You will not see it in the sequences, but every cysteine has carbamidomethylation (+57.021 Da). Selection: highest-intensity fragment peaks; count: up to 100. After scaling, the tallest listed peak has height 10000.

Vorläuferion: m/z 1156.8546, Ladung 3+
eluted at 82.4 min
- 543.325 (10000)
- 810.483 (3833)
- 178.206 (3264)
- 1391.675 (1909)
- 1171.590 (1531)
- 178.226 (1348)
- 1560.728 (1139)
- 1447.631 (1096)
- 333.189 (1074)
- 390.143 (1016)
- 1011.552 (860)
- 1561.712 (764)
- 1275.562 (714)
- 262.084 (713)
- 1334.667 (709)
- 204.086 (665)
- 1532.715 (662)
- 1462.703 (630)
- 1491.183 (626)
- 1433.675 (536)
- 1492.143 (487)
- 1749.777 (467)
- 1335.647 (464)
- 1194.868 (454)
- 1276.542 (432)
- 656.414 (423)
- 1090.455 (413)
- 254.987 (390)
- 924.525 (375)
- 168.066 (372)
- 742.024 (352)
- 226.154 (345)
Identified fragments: 262.084 is b2 | 333.189 is y3 | 390.143 is b3 | 543.325 is y5 | 656.414 is y6 | 810.483 is y8 | 924.525 is y9 | 1011.552 is y10 | 1090.455 is b9 | 1171.590 is y11 | 1275.562 is b11 | 1334.667 is y12 | 1391.675 is y13 | 1447.631 is b13 | 1462.703 is y14 | 1560.728 is b14
Best hit: TCQVN(+0.98)GRWSGQTAICDNGAGYCSNPGIPIGTR (80%) / TCQVNGRWSGQ(+0.98)TAICDNGAGYCSNPGIPIGTR (5%)
Localization is not certain.

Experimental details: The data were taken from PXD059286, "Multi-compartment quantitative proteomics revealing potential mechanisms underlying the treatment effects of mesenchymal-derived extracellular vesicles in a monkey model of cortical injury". The sample analysed here came from Macaca mulatta. The sample: material: depleted plasma; health: cortical injury of primary motor cortex; time: 14 days after injury (before second infusion). The protease used was trypsin. Fragmentation by HCD; spectra measured on Orbitrap Fusion Lumos.